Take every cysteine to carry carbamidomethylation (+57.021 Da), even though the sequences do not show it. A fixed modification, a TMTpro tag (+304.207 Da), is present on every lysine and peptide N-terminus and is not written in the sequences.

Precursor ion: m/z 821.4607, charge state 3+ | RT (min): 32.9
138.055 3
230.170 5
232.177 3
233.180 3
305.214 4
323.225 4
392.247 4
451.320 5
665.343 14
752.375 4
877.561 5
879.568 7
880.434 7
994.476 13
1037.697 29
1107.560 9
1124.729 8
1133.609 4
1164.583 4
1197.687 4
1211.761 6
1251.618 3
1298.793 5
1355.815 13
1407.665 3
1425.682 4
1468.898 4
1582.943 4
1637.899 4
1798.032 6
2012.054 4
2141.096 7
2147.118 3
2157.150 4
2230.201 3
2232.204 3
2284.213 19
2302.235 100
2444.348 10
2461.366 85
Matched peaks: y(1) +K at 451.320, y(4) +PGK at 1037.697, y(5) +S at 1124.729, y(6) +S at 1211.761, y(7) +S at 1298.793, y(8) +G at 1355.815, y(9) +L at 1468.898, y(10) +N at 1582.943, y(12) +SQ at 1798.032, b(1) +S at 392.247, b(4) +TGD at 665.343, b(5) +S at 752.375, b(6) +Q at 880.434, b(7) +N at 994.476, b(8) +L at 1107.560, b(9) +G at 1164.583, b(10) +S at 1251.618, b(12) +SS at 1425.682, b(15) +PGK at 2012.054, b(12)-H2O at 1407.665, intact tag at 305.214
Potential peptides:
1) STGDSQNLGSSSPGKK (very strong)
Modified residues: only the fixed ones; Mass error: +0.3 ppm; Bond coverage: 11 of 15; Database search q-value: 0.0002; Organism: Rattus norvegicus; Order not shown by the fragments: T2-D4, P13-K15

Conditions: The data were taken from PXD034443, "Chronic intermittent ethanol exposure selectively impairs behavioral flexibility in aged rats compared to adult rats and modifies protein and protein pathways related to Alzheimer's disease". organism=Rattus norvegicus. Conditions of this sample: material: hippocampus; time: aged (70 weeks old at start); tmt mix: ethanol gavage and water gavage rats; fraction: 7. Enzyme: trypsin. The instrument used was Q Exactive HF.